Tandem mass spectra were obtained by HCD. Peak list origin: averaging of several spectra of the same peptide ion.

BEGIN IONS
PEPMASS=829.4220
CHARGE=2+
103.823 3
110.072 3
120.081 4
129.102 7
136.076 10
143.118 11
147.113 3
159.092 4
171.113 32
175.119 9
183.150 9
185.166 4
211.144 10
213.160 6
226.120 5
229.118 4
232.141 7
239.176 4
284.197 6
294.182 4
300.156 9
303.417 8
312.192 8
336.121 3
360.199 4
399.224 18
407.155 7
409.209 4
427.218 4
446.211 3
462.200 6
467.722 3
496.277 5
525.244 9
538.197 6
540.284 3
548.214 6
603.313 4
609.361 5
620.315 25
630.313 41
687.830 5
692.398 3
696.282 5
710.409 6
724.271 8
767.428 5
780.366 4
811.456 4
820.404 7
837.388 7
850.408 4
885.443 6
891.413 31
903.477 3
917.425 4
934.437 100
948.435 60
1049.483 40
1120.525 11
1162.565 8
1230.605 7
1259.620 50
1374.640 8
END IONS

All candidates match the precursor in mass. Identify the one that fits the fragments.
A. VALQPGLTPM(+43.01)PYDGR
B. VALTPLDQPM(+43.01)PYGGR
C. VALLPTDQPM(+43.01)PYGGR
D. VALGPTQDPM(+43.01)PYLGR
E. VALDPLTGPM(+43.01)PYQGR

E fits best. The b and y ions that match come to 6 for A, 9 for B, 9 for C, 6 for D and 21 for E.

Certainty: firm, 99%
Fragment ions:
136.076 → Y immonium
143.118 → a2
171.113 → b2
175.119 → y1
183.150 → internal PL-CO
211.144 → internal PL
229.118 → internal LD
232.141 → y2
284.197 → b3
294.182 → internal PLT-H2O
300.156 → internal ALD
312.192 → internal PLT
360.199 → y3
399.224 → b4
427.218 → internal DPLT
446.211 → y7++
496.277 → b5
525.244 → y9++
609.361 → b6
620.315 → y5
630.313 → y11++
687.830 → y12++
692.398 → b7-H2O
710.409 → b7
767.428 → b8
891.413 → y7
948.435 → y8
1049.483 → y9
1162.565 → y10
1259.620 → y11
1374.640 → y12